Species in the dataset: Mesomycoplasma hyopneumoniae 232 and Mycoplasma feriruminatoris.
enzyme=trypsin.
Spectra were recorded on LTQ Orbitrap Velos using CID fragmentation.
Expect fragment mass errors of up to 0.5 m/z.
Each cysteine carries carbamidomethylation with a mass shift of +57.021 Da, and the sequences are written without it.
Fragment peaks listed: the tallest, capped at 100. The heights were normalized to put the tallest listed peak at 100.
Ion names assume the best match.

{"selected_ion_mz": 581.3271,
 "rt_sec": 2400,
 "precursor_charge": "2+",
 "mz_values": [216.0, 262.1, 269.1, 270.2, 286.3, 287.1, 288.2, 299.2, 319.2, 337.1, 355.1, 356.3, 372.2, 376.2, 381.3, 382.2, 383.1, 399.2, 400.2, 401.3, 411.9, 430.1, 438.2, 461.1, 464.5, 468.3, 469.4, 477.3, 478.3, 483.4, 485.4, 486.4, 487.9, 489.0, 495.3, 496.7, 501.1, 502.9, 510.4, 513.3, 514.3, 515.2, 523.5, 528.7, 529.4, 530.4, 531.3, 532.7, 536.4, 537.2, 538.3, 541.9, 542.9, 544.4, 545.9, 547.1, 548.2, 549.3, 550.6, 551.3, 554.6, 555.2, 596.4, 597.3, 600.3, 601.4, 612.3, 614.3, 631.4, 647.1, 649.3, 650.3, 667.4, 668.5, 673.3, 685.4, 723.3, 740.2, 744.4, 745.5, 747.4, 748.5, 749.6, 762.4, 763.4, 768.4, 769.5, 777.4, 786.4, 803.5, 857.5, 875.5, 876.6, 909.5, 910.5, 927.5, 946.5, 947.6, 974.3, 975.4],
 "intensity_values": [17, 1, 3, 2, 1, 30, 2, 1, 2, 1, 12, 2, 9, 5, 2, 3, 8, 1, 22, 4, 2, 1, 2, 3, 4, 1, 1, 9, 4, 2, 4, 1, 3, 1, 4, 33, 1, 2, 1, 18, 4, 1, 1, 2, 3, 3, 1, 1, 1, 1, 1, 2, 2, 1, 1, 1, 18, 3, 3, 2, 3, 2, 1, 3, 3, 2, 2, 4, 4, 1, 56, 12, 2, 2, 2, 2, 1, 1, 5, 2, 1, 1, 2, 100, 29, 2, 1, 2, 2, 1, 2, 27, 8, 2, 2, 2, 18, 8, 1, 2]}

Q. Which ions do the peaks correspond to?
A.
376.2: y4
477.3: y5
548.2: y6
649.3: y7
762.4: y8
875.5: y9
946.5: y10
216.0: b2
287.1: b3
400.2: b4
513.3: b5
614.3: b6
685.4: b7
786.4: b8
744.4: y8-H2O
269.1: b3-H2O
382.2: b4-H2O
383.1: b4-NH3
495.3: b5-H2O
597.3: b6-NH3
667.4: b7-H2O
927.5: b10-NH3
372.2: a4
485.4: a5
401.3: b4 M+1
514.3: b5 M+1
549.3: y6 M+1
650.3: y7 M+1
745.5: y8-H2O M+1
763.4: y8 M+1
876.6: y9 M+1
947.6: y10 M+1

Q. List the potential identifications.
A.
  TNAIITATGTAK (99%)